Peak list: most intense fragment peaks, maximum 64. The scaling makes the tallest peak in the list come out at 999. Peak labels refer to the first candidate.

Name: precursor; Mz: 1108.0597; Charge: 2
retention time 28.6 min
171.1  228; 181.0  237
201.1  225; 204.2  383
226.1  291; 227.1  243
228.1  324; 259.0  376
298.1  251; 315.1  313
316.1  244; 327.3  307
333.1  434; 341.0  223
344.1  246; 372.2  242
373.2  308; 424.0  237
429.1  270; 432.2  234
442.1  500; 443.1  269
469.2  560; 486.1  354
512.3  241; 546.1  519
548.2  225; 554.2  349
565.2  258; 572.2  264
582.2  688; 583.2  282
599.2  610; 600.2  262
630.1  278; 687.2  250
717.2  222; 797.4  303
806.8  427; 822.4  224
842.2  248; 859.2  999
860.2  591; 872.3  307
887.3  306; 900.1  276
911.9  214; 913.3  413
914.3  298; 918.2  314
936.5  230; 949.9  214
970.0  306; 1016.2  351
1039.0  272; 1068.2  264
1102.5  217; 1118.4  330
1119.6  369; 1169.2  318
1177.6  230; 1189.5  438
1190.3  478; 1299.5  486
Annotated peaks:
204.2: y2+ +GK
333.1: y3+ +E
432.2: y4+ +V
546.1: y5+ +N
859.2: y8+ +GQQ
1118.4: y10+ +C(+57.02)V
1189.5: y11+ +A
259.0: b3+ +GSN
372.2: b4+ +I
486.1: b5+ +N
599.2: b6+ +I
913.3: b9+ +SQV
582.2: b6-NH3+
344.1: a4+
583.2: b6-NH3+ isotope
600.2: b6+ isotope
860.2: y8+ isotope
914.3: b9+ isotope
Candidate: GSNINISQVIAC(+57.02)VGQQNVEGK (prob. 99%)
PTMs: carbamidomethylation on C12 | Error: -0.6 ppm | Neutral mass: 2214.105 Da | Order not fixed by the main ion series: G1-N3, S7-V9, C12-V13, G14-Q16, G20-K21

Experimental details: The study covers Drosophila melanogaster and Homo sapiens. The digesting enzyme was trypsin. The mass spectrometer used for acquisition was Orbitrap Fusion. Fragments were measured at unit resolution, so match them within 0.5 m/z.